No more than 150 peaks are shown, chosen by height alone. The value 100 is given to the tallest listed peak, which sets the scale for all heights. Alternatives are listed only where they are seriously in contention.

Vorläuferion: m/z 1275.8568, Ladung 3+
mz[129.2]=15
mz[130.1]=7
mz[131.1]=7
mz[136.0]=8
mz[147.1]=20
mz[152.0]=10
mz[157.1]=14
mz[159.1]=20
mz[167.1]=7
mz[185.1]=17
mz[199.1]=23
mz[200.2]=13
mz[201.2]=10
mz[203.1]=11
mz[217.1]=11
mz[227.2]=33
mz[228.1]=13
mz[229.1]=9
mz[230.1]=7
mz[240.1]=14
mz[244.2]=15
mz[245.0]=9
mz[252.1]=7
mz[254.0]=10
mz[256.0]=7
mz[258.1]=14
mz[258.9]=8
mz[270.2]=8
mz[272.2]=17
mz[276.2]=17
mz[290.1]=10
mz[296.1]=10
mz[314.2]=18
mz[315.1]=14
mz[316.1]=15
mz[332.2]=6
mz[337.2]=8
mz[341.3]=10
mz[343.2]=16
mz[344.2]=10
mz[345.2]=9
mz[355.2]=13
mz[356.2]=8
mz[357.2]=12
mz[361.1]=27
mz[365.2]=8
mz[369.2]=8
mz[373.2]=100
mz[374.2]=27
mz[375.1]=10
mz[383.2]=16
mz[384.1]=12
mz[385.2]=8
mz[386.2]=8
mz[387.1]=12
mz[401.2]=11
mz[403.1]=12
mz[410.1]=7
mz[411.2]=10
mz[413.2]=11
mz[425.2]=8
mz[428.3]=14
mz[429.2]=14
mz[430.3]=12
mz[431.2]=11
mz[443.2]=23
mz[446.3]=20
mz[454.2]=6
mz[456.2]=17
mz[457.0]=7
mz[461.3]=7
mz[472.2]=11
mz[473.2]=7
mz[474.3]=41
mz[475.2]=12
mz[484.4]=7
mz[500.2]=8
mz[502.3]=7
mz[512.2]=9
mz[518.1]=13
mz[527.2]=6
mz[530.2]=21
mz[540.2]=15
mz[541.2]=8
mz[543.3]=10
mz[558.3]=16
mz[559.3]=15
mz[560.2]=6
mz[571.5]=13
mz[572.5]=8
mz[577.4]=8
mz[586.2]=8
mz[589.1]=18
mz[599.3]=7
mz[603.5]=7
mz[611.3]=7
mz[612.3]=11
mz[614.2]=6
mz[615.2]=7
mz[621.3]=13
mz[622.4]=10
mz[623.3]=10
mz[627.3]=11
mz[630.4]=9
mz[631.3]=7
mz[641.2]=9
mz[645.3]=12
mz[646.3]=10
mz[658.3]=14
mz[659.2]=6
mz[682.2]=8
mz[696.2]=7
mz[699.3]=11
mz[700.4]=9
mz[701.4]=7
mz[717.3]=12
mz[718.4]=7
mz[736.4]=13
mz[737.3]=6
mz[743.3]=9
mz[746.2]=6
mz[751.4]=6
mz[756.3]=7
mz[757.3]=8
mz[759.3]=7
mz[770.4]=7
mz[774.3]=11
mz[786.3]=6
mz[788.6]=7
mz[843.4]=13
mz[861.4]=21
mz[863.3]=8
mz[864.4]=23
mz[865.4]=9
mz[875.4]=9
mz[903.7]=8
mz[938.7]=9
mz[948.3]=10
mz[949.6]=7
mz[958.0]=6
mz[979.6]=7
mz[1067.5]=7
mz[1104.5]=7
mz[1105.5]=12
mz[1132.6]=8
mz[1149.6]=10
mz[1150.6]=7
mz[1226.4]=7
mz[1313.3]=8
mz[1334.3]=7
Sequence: unassigned
Neutral mass: 3824.549 Da

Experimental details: Species sampled: Mus musculus. Instrument | Orbitrap Fusion Lumos. MS2 resolution: low (0.5 m/z tolerance).